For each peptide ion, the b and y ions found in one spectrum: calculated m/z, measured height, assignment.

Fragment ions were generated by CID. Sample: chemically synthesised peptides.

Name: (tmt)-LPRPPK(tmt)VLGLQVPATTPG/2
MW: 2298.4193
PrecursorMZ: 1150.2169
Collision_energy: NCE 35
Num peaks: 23
343.254 1 b1
543.277 10 y6
596.408 3 b3
642.346 2 y7
708.976 2 b9++
765.518 5 b10++
829.548 44 b11++
879.082 79 b12++
927.608 5 b13++
963.127 21 b14++
979.093 14 y17++
1013.651 32 b15++
1053.594 1 y11
1064.175 100 b16++
1112.701 2 b17++
1246.840 3 b7
1359.924 6 b8
1416.946 2 b9
1530.030 7 b10
1658.088 10 b11
1704.026 4 y15
1757.157 60 b12
1957.180 10 y17

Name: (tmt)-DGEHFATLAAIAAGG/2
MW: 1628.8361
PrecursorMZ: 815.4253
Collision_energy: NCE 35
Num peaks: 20
459.256 1 y6
494.240 2 b7++
531.261 1 b3
550.782 6 b8++
586.301 35 b9++
614.820 1 y13++
621.819 72 b10++
643.377 2 y8
668.320 3 b4
678.361 48 b11++
713.880 100 b12++
744.425 3 y9
749.399 38 b13++
777.909 33 b14++
886.426 3 b6
987.473 3 b7
1100.557 4 b8
1171.594 4 b9
1242.632 4 b10
1355.716 2 b11

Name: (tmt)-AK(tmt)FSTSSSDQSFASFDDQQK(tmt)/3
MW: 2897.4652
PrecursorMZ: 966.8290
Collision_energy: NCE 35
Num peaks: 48
316.700 2 y3++
329.736 2 b2++
376.276 14 y1
403.270 2 b3++
446.786 2 b4++
497.310 4 b5++
504.334 10 y2
505.261 3 y6++
540.826 6 b6++
584.296 7 y8++
627.858 4 b8++
632.393 29 y3
657.830 2 y9++
658.465 5 b2
685.372 82 b9++
701.346 1 y10++
747.420 28 y4
749.401 46 b10++
765.375 2 y11++
792.917 60 b11++
805.534 3 b3
862.447 35 y5
866.451 49 b12++
892.566 9 b4
901.970 100 b13++
909.921 3 y14++
945.486 22 b14++
993.613 4 b5
1009.515 36 y6
1019.020 4 b15++
1076.534 38 b16++
1080.645 5 b6
1096.547 56 y7
1134.047 48 b17++
1167.677 42 b7
1198.076 13 b18++
1254.709 3 b8
1262.106 18 b19++
1299.640 3 y19++
1314.653 15 y9
1369.736 12 b9
1401.685 12 y10
1497.795 5 b10
1529.743 8 y11
1584.827 3 b11
1644.770 1 y12
1731.802 3 y13
1802.932 2 b13

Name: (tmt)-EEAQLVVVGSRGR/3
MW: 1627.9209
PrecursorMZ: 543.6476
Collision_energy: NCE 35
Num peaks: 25
175.119 3 y1
232.140 5 y2
266.651 3 y5++
316.185 12 y6++
359.213 8 b1
365.720 20 y7++
415.254 17 y8++
471.796 16 y9++
475.274 17 y4
488.255 20 b2
532.295 47 y5
535.825 2 y10++
559.292 19 b3
571.344 45 y11++
631.363 39 y6
635.865 33 y12++
687.351 100 b4
699.401 20 b11++
727.912 19 b12++
730.432 38 y7
800.435 91 b5
829.500 8 y8
899.504 39 b6
942.584 2 y9
998.572 12 b7

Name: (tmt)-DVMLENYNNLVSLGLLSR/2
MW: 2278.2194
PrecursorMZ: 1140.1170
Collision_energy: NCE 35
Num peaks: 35
345.197 35 b1
375.235 5 y3
444.266 49 b2
488.319 5 y4
545.341 29 y5
575.306 86 b3
658.425 17 y6
688.390 62 b4
731.904 2 y13++
745.457 98 y7
796.426 1 y14++
817.433 84 b5
844.525 40 y8
852.968 1 y15++
918.488 2 y16++
931.476 50 b6
957.609 25 y9
968.022 2 y17++
1071.652 33 y10
1094.539 44 b7
1185.695 55 y11
1208.582 23 b8
1322.625 29 b9
1348.758 47 y12
1435.709 48 b10
1462.801 100 y13
1534.777 57 b11
1591.844 66 y14
1621.809 10 b12
1704.928 47 y15
1734.893 6 b13
1791.915 5 b14
1835.968 39 y16
1904.999 6 b15
1935.037 22 y17

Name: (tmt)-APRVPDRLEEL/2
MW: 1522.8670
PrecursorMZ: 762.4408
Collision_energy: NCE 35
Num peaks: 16
301.207 7 b1
433.258 10 b6++
503.271 3 y4
511.309 9 b7++
554.361 8 b3
567.851 9 b8++
612.341 13 y10++
632.372 56 b9++
653.430 5 b4
659.372 71 y5
696.893 100 b10++
750.482 1 b5
865.509 68 b6
871.452 7 y7
970.520 6 y8
1223.674 2 y10

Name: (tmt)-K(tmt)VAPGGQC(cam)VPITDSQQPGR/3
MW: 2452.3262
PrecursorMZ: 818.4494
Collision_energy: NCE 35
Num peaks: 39
329.193 6 y3
343.752 2 b2++
379.270 6 b3++
427.797 2 b4++
456.308 1 b5++
457.252 2 y4
484.818 1 b6++
548.848 10 b7++
549.781 14 y10++
585.310 1 y5
587.428 3 b1
599.315 3 y11++
628.863 75 b8++
672.342 19 y6
678.397 100 b9++
686.497 3 b2
726.924 1 b10++
757.534 12 b3
783.466 8 b11++
787.369 6 y7
800.381 2 y15++
833.989 2 b12++
848.907 6 y16++
884.426 2 y17++
888.417 15 y8
891.503 9 b13++
911.608 1 b5
968.629 1 b6
999.048 2 b15++
1001.501 3 y9
1063.077 5 b16++
1096.688 3 b7
1098.554 87 y10
1140.115 1 b18++
1197.622 5 y11
1256.719 2 b8
1355.787 11 b9
1357.653 3 y12
1696.807 2 y16

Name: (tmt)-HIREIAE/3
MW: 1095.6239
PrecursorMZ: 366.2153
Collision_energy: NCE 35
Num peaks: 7
148.060 11 y1
219.098 3 y2
318.711 1 b3++
383.232 2 b4++
439.774 24 b5++
461.224 2 y4
475.293 100 b6++

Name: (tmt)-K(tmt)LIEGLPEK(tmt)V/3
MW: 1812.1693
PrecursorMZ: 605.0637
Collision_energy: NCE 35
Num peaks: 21
294.218 7 b1++
351.223 33 y4++
407.765 30 y5++
471.823 48 b4++
475.344 20 y2
500.797 88 y7++
556.876 85 b6++
557.339 52 y8++
587.428 4 b1
669.924 12 b8++
700.512 8 b2
701.440 100 y4
813.596 3 b3
814.524 4 y5
871.545 16 y6
942.639 3 b4
999.660 6 b5
1000.588 12 y7
1112.744 13 b6
1113.672 9 y8
1226.756 1 y9

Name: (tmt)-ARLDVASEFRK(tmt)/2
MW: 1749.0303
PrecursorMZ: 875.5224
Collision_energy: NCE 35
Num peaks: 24
301.207 2 b1
376.276 31 y1
457.308 7 b2
532.377 2 y2
533.316 2 y7++
536.303 1 b8++
570.393 4 b3
609.838 2 b9++
679.445 66 y3
685.419 100 b4
687.888 25 b10++
725.422 4 y10++
784.488 5 b5
808.488 4 y4
855.525 6 b6
895.520 5 y5
942.557 4 b7
966.557 9 y6
1065.625 99 y7
1071.600 49 b8
1180.652 8 y8
1218.668 4 b9
1293.736 9 y9
1374.769 20 b10

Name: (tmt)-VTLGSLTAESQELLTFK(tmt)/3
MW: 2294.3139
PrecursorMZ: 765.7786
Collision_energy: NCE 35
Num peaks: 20
329.239 6 b1
376.276 96 y1
430.286 2 b2
523.344 100 y2
543.370 6 b3
600.392 6 b4
624.392 67 y3
687.424 4 b5
697.890 4 y10++
737.476 31 y4
748.414 4 y11++
800.508 12 b6
850.560 10 y5
901.556 6 b7
972.593 8 b8
979.603 6 y6
1101.635 16 b9
1188.667 6 b10
1316.726 4 b11
1445.769 4 b12

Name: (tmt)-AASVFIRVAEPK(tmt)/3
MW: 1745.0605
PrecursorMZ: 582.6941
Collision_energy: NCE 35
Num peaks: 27
188.642 1 y1++
237.168 2 y2++
301.207 7 b1
372.244 4 b2
376.276 11 y1
459.276 6 b3
464.793 2 y6++
473.328 100 y2
487.803 24 b7++
521.335 4 y7++
537.337 6 b8++
558.345 20 b4
572.856 7 b9++
594.869 3 y8++
602.371 5 y3
637.377 96 b10++
644.403 4 y9++
673.408 18 y4
685.903 2 b11++
687.919 13 y10++
705.413 31 b5
723.438 28 y11++
772.477 19 y5
818.497 8 b6
974.598 1 b7
1144.704 1 b9
1273.747 5 b10